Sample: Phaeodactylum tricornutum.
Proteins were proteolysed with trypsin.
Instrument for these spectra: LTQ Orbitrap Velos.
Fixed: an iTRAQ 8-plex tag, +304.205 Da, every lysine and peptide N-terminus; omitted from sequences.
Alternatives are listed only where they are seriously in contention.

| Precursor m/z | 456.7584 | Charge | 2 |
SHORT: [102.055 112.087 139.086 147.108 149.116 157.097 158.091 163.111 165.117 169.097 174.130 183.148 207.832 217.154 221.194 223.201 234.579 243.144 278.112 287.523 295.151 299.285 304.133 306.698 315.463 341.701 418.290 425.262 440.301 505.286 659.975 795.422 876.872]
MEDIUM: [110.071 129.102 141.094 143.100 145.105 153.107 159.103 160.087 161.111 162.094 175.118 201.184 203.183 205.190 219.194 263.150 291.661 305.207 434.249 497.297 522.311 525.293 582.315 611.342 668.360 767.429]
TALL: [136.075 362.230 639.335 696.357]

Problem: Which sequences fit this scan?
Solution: GYGGGVV (0.98)

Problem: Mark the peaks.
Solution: b1 at 362.230 | b5 at 696.357 | imm(Y) at 136.075 | b4 at 639.335 | b2 at 525.293 | a5 at 668.360 | a2 at 497.297 | b3 at 582.315 | int(GV-CO) at 129.102 | a6 at 767.429 | a4 at 611.342 | int(GV) at 157.097 | y2 at 217.154 | b6 at 795.422 | int(YGG) at 278.112

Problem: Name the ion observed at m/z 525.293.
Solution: The annotation at m/z 525.293 is b2, which stands for the first 2 residues (GY), charge 1+.

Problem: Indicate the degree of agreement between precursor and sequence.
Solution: The mass error is +0.3 ppm, as the calculated m/z is 456.7582.